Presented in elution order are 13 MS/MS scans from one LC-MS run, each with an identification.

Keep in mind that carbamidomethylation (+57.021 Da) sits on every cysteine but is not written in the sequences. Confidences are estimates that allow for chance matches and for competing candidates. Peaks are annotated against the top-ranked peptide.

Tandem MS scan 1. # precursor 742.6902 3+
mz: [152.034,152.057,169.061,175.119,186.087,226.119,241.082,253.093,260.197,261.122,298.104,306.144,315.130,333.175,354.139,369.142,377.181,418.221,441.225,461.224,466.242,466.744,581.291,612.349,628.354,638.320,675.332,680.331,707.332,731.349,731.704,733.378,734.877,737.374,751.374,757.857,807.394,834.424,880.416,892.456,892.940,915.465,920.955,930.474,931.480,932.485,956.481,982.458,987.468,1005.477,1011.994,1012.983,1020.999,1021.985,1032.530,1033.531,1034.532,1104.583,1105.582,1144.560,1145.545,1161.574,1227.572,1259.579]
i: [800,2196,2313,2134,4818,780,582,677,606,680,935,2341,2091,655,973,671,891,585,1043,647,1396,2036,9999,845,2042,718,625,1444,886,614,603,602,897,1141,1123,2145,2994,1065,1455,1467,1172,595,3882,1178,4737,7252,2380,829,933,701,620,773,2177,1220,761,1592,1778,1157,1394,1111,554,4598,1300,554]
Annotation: b2-NH3 (169.061) | y1 (175.119) | b2 (186.087) | int HD (253.093) | b3-NH3 (298.104) | b3 (315.130) | int THD (354.139) | b4-NH3 (369.142) | y10 2+ (581.291) | y12 2+ (707.332) | y6-NH3 (733.378) | y13 2+ (757.857) | y14 2+ (807.394) | y17 2+ (920.955) | y18 2+ (956.481) | y19-H2O 2+ (1011.994) | y19 2+ (1020.999) | y10 (1161.574) | y11-NH3 (1259.579)
Proposed peptide: GQEAGGIVTHDPEQGFNSARR - strong
Backbone bonds with an ion: 8 of 20
From protein: Amidophosphoribosyltransferase (purF, Q5LQ19)

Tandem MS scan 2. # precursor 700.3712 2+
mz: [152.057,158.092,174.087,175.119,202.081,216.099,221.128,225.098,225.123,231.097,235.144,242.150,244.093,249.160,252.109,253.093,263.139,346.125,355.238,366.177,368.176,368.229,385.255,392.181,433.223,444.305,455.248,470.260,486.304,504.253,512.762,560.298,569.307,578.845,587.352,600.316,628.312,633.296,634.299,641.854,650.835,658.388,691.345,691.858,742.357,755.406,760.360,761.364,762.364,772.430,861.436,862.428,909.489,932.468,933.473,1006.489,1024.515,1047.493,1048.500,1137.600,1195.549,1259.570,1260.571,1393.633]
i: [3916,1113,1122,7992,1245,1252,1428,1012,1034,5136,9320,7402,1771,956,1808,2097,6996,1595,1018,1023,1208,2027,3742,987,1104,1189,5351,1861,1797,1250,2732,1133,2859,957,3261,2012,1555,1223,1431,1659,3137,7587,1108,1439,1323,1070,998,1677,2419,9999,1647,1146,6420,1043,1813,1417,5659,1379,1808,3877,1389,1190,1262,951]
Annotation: y1-NH3 (158.092) | y1 (175.119) | int DH-CO (225.098) | a2 (235.144) | int HN (252.109) | int DH (253.093) | b2 (263.139) | int LDH (366.177) | y3-NH3 (368.229) | y3 (385.255) | int YLD (392.181) | y8 2+ (455.248) | y4 (486.304) | y9-NH3 2+ (504.253) | y9 2+ (512.762) | y10-H2O 2+ (560.298) | y10 2+ (569.307) | y5 (587.352) | a5 (600.316) | b5 (628.312) | y11 2+ (650.835) | y6 (658.388) | prec-NH3 2+ (691.858) | b6 (742.357) | y7-NH3 (755.406) | y7 (772.430) | y8 (909.489) | y9 (1024.515) | y10 (1137.600)
Proposed peptide: VYLDHNATTPLR - very strong
Backbone bonds with an ion: 10 of 11
From protein: Cysteine desulfurase (SPO2024, V5UYX4)

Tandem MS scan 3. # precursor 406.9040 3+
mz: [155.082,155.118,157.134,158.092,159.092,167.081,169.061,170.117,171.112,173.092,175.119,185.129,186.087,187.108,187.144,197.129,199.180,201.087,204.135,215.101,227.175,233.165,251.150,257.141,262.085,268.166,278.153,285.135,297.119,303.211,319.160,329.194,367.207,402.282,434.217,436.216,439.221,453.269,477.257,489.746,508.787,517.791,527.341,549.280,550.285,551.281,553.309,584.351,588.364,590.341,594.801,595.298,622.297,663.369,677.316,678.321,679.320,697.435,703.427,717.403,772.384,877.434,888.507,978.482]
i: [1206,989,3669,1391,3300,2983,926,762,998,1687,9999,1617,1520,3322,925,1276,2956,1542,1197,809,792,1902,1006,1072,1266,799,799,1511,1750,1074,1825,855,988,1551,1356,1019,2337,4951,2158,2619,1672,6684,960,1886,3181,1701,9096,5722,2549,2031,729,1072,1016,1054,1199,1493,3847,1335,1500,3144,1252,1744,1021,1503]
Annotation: a2 (157.134) | y1-NH3 (158.092) | y1 (175.119) | b2 (185.129) | y7 2+ (453.269) | y3-NH3 (477.257) | y8-H2O 2+ (508.787) | y8 2+ (517.791) | y9 2+ (553.309) | y4-NH3 (590.341) | y5-NH3 (703.427) | y7-NH3 (888.507)
Proposed peptide: LAEGQLLYRR - strong
Backbone bonds with an ion: 4 of 9
From protein: Chromosome partition protein Smc (smc, Q5LNH7)

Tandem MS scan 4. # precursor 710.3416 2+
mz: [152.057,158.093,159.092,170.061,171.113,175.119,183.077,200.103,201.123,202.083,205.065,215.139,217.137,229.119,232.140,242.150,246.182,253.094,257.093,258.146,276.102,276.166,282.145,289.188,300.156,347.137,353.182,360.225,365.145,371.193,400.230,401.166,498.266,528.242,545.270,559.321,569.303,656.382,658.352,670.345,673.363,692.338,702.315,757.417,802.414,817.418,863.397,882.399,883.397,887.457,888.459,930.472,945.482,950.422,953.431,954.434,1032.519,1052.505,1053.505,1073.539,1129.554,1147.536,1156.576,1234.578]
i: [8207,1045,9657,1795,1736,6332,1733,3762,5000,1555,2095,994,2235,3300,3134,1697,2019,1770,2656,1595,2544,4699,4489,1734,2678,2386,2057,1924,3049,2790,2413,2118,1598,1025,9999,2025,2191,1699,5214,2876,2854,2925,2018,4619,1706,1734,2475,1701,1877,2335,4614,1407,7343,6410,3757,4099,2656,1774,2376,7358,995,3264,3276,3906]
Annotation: y1-NH3 (158.093) | y1 (175.119) | b2-NH3 (183.077) | b2 (200.103) | y2 (232.140) | int M[+15.9949]GA (276.102) | b3 (347.137) | y5-NH3 (528.242) | y5 (545.270) | y6 (658.352) | y7 (757.417) | y8 (888.459) | y9 (945.482) | y11 (1073.539) | y12-CH4SO (1156.576)
Proposed peptide: AQM[+15.9949]GAGMVLPSEGR - very strong
Backbone bonds with an ion: 9 of 13
From protein: Carbamoyl phosphate synthase large chain (carB, Q5LUX9)
Probably co-isolated: WSDGSAFTAHDVK/2 at m/z 710.83, with y2 (246.182) | y4 (498.266) | y5 (569.303) | y7 (817.418) | y11 (1147.536)

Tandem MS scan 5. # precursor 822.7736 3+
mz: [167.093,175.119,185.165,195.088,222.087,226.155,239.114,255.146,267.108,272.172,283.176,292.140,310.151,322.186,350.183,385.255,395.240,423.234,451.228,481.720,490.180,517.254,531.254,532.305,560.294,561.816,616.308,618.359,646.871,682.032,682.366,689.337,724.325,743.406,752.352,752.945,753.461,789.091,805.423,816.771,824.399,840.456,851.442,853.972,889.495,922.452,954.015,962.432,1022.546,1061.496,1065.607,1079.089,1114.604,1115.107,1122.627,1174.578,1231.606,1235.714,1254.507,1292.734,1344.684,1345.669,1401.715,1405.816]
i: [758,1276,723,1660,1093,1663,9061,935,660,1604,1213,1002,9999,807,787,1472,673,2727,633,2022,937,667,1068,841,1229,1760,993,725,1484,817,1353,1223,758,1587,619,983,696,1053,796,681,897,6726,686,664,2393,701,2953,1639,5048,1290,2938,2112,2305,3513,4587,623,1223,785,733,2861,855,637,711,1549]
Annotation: y1 (175.119) | int PK (226.155) | b2 (239.114) | y2-NH3 (255.146) | int HE (267.108) | y2 (272.172) | int GPK (283.176) | b3-H2O (292.140) | b3 (310.151) | int HAL (322.186) | y3 (385.255) | a4 (395.240) | b4 (423.234) | int ALHE (451.228) | b9 2+ (481.720) | b10 2+ (531.254) | b5 (560.294) | y10 2+ (561.816) | b12 2+ (616.308) | y11 2+ (618.359) | y12 2+ (646.871) | b6 (689.337) | y6 (743.406) | y14 2+ (752.945) | y22 3+ (789.091) | b16-NH3 2+ (805.423) | prec-H2O 3+ (816.771) | y7 (840.456) | y16 2+ (853.972) | y17 2+ (889.495) | y18 2+ (954.015) | b9 (962.432) | y19 2+ (1022.546) | b10 (1061.496) | y9 (1065.607) | y20 2+ (1079.089) | y21 2+ (1114.604) | y21 2+ isotope (1115.107) | y10 (1122.627) | b11 (1174.578) | b12 (1231.606) | y11 (1235.714) | y12 (1292.734) | b13 (1344.684) | b14 (1401.715) | y13 (1405.816)
Proposed peptide: THALHEASDVLGLGPKPTQELPR - very strong
Backbone bonds with an ion: 18 of 22
From protein: 3,4-dihydroxy-2-butanone 4-phosphate synthase (ribB, Q5LSK6)

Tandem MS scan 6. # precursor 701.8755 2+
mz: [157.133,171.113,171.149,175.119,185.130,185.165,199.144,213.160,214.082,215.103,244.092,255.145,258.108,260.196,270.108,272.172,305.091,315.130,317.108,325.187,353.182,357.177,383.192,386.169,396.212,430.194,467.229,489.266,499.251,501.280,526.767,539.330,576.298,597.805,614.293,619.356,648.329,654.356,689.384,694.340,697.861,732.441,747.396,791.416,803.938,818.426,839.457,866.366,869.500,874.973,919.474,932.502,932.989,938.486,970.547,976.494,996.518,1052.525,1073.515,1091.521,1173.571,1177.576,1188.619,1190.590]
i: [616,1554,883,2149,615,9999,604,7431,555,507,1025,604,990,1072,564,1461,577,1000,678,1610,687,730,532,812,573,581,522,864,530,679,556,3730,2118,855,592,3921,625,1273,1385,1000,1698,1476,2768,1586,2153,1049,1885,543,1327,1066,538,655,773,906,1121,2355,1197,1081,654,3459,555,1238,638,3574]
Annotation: a2 (185.165) | b2 (213.160) | y2 (260.196) | int SND (317.108) | int LSND (430.194) | y4 (489.266) | y5 (576.298) | y6 (689.384) | y7 (818.426) | y8 (919.474) | y9 (976.494) | y10-H2O (1073.515) | y10 (1091.521) | y11-NH3 (1173.571) | y11 (1190.590)
Proposed peptide: IVVDGTELSNDLK - very strong
Backbone bonds with an ion: 9 of 12
From protein: Glutamate/glutamine/aspartate/asparagine ABC transporter, ATP-binding protein (SPO0522, Q5LW21)

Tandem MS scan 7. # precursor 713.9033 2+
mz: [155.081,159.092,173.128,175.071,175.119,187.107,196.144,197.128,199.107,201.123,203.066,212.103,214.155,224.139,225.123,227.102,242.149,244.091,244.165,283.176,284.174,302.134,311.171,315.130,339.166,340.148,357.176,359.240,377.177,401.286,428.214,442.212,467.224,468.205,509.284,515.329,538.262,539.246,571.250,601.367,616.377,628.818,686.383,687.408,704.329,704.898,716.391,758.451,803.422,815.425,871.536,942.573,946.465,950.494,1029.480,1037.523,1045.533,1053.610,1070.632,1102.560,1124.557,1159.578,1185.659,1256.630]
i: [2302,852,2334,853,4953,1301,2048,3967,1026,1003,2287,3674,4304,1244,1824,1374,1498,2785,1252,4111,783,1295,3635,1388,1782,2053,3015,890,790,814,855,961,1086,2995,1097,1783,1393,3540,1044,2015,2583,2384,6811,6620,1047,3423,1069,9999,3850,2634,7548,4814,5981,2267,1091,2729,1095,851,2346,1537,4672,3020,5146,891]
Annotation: y1 (175.119) | a2 (214.155) | b2-H2O (224.139) | b2-NH3 (225.123) | b2 (242.149) | int DQ (244.091) | int DQA (315.130) | b3-H2O (339.166) | b3-NH3 (340.148) | b3 (357.176) | y3 (359.240) | int LDQA (428.214) | b4-H2O (467.224) | b4-NH3 (468.205) | y5 (515.329) | b5-H2O (538.262) | b5-NH3 (539.246) | y6 (616.377) | y7 (687.408) | prec-H2O 2+ (704.898) | y8 (758.451) | y9 (871.536) | y10 (942.573) | y11-NH3 (1053.610) | y11 (1070.632) | y12 (1185.659)
Proposed peptide: QLDQALAATGVLAR - very strong
Backbone bonds with an ion: 10 of 13
From protein: Thioredoxin domain protein, DsbA family (SPO1390, Q5LTM3)
Probably co-isolated: SDVSSFSDAELLR/2 at m/z 713.35, with b2 (203.066) | b3 (302.134) | y3 (401.286) | y5 (601.367) | y6 (716.391) | y7 (803.422) | y8 (950.494) | y9 (1037.523) | y10 (1124.557)

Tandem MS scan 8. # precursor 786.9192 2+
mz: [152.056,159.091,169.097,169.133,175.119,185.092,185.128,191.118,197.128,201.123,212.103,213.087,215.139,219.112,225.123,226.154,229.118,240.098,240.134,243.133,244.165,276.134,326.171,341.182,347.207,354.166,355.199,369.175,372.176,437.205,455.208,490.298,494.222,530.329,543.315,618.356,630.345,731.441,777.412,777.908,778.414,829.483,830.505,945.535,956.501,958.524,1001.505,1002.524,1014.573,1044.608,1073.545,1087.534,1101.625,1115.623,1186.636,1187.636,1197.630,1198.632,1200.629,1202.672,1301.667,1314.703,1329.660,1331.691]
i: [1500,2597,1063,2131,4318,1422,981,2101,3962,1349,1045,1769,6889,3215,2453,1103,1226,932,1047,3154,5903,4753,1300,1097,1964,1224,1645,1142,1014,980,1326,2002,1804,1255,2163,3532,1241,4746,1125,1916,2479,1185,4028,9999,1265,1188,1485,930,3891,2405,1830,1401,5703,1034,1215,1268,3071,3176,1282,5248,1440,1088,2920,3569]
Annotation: y1 (175.119) | b2-H2O (240.098) | b3-NH3 (369.175) | b6 2+ (372.176) | y4 (530.329) | prec-H2O 2+ (777.412) | prec-NH3 2+ (777.908) | prec-NH3 2+ isotope (778.414) | y7 (829.483) | y8 (958.524) | y9 (1073.545) | y10 (1186.636) | y10 isotope (1187.636) | y11 (1314.703)
Proposed peptide: QEKLDEALDLIER selected as M+1 - strong
Backbone bonds with an ion: 7 of 12
Probably co-isolated: ELETGVDVIQTTLR/2 at m/z 787.43, with b2 (243.133) | y4 (490.298) | y5 (618.356) | y6 (731.441) | y7 (830.505) | y8 (945.535) | y9 (1044.608) | y10 (1101.625) | y11 (1202.672)

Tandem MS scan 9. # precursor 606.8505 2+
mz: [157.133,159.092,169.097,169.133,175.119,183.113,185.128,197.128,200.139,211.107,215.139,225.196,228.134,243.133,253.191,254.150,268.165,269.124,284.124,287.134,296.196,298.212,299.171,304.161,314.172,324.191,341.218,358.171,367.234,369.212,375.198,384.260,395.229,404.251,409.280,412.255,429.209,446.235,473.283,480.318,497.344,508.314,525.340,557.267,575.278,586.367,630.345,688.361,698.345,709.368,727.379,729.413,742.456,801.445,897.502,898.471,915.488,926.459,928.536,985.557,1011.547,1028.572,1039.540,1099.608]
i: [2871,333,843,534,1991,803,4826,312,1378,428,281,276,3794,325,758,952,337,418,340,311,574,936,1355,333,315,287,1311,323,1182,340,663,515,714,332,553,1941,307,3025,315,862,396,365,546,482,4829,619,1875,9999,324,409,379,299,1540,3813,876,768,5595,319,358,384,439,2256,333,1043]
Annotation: a2 (157.133) | y1 (175.119) | b2 (185.128) | int LN-CO (200.139) | int IE-CO (215.139) | int LN (228.134) | int IE (243.133) | y2-NH3 (287.134) | b3 (298.212) | int ALN (299.171) | y2 (304.161) | int IEA (314.172) | int LNI (341.218) | y3-NH3 (358.171) | y3 (375.198) | a4 (384.260) | b4-NH3 (395.229) | b4 (412.255) | y4-NH3 (429.209) | y4 (446.235) | a5 (497.344) | b5-NH3 (508.314) | b5 (525.340) | y5-H2O (557.267) | y5 (575.278) | y6 (688.361) | y7 (801.445) | y8 (915.488) | y9-NH3 (1011.547) | y9 (1028.572) | y10 (1099.608)
Proposed peptide: LALNIIEAAER - very strong
Backbone bonds with an ion: 10 of 10
From protein: Cysteine synthase B (cysK, Q5LR83)

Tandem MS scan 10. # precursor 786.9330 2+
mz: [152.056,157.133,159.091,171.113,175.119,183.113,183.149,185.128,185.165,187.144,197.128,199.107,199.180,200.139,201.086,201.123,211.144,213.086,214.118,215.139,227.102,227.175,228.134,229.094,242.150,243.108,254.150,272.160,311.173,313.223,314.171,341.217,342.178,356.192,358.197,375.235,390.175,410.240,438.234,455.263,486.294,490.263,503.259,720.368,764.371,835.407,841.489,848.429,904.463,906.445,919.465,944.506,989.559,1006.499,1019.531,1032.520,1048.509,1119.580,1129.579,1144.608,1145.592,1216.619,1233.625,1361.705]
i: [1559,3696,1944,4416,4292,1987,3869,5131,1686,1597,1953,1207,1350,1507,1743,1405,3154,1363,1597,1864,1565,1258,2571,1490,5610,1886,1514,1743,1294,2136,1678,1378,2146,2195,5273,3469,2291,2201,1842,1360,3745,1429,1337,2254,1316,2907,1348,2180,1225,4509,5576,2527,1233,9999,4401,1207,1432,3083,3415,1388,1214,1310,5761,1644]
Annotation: y1 (175.119) | a2 (185.165) | y7 (764.371) | y8 (835.407) | y9 (906.445) | y10 (1019.531)
Proposed peptide: VLNNLLAAANTAMTR - strong
Backbone bonds with an ion: 5 of 14
From protein: 3-hydroxyisobutyrate dehydrogenase (mmsB-2, Q5LNV6)

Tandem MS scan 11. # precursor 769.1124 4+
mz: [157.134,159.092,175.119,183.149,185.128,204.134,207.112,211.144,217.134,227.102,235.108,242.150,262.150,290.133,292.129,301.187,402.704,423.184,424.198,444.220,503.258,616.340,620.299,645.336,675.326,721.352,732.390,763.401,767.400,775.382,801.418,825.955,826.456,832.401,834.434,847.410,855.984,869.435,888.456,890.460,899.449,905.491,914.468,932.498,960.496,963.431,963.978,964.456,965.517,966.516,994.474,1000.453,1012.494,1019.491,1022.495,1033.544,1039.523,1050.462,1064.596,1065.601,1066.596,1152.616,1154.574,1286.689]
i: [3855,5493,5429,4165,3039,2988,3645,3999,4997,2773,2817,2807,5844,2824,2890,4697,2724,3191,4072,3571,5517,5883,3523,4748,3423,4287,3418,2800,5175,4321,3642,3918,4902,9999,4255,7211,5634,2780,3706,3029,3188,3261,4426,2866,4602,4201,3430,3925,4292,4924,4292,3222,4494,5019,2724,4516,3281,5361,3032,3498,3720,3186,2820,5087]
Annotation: a2 (157.134) | Imm-W (159.092) | y1 (175.119) | b2 (185.128) | y2 (262.150) | int KEW (444.220) | y17 3+ (675.326) | y6 (732.390) | b7 (832.401) | y7 (847.410) | y15 2+ (899.449) | y8 (960.496) | b8 (963.431) | y16 2+ (963.978) | y17 2+ (1012.494) | b9 (1050.462) | y10 (1154.574)
Proposed peptide: ALDRDNFMSPEEAKEWGHIDEIVESR - strong
Backbone bonds with an ion: 12 of 25
From protein: ATP-dependent Clp protease proteolytic subunit (clpP, Q5LUQ0)

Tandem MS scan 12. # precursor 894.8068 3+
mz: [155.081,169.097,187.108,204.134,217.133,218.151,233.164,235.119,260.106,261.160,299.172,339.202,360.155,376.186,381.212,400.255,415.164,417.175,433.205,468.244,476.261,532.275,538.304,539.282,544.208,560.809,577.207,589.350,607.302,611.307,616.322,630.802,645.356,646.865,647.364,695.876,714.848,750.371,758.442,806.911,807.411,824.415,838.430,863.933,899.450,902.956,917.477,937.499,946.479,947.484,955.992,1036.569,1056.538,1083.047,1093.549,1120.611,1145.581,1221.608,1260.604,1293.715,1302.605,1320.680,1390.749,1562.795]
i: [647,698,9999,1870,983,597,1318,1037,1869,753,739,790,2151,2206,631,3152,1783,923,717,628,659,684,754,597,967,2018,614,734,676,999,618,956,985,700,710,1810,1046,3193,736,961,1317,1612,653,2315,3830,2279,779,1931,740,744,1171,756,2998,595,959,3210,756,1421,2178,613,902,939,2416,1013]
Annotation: y2-NH3 (187.108) | y2 (204.134) | b2 (260.106) | y4 (433.205) | int PGAHL (476.261) | y5 (532.275) | y11 2+ (560.809) | b5 (607.302) | b10 2+ (611.307) | y12-H2O 2+ (616.322) | y6 (645.356) | y7 (758.442) | b8 (946.479) | b8 isotope (947.484) | b9 (1093.549) | y11 (1120.611) | b10 (1221.608) | b11 (1320.680) | b13 (1562.795)
Proposed peptide: VCLPHPEIFQVLEPGAHLLVNDGK - very strong
Backbone bonds with an ion: 12 of 23
From protein: Pyruvate kinase (pyk, Q5LMG3)
Probably co-isolated: VPLQEAEGIVCCGPFDPMADPAVNRPDFLYAK/4 at m/z 894.93, with y2 (218.151) | y3 (381.212) | b8 (824.415) | b9 (937.499) | b10 (1036.569) | y12 (1390.749)

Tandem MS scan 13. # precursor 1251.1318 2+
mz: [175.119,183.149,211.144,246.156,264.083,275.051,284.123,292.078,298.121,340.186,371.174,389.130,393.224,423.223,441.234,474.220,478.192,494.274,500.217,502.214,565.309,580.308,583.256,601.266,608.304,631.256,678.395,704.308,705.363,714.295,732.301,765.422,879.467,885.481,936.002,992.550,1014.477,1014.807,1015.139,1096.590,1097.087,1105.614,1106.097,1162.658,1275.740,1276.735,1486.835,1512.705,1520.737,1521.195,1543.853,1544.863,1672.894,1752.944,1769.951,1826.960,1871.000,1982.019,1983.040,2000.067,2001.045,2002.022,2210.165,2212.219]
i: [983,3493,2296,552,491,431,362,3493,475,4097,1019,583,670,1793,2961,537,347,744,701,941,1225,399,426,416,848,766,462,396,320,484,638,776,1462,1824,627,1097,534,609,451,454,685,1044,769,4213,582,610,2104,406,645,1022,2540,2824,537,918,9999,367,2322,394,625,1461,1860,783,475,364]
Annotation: y1 (175.119) | int PI-CO (183.149) | int PI (211.144) | y2 (246.156) | a2 (264.083) | int PEG (284.123) | b2 (292.078) | int PIE (340.186) | int CPI (371.174) | b3 (389.130) | y3 (393.224) | int PIET (441.234) | a4 (474.220) | y4 (494.274) | int CPIE (500.217) | b4 (502.214) | y5 (565.309) | int PEGPNI (608.304) | b5 (631.256) | y6 (678.395) | a6 (704.308) | b6-H2O (714.295) | b6 (732.301) | y7 (765.422) | y8 (879.467) | y17 2+ (885.481) | y18 2+ (936.002) | y9 (992.550) | y21-H2O 2+ (1096.590) | y21-NH3 2+ (1097.087) | y11 (1162.658) | y12 (1275.740) | y12 isotope (1276.735) | y14 (1486.835) | y15 (1543.853) | y15 isotope (1544.863) | y16 (1672.894) | y17 (1769.951) | y18 (1871.000) | y19-H2O (1982.019) | y21 (2210.165)
Proposed peptide: MCPIETPEGPNIGLINSLATFAR - very strong
Backbone bonds with an ion: 19 of 22
From protein: DNA-directed RNA polymerase subunit beta (rpoB, Q5LMQ5)

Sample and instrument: The study's record names Alteromonas macleodii and Ruegeria pomeroyi DSS-3. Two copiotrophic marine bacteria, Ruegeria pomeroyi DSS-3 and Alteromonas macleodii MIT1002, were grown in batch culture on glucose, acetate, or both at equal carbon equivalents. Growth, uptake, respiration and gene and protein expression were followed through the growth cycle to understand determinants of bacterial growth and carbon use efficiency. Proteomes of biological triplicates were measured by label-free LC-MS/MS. The sample: strain: DSS-3; material: cells; medium: glucose + acetate. The sample was digested using trypsin. Analysis was carried out on Orbitrap Fusion.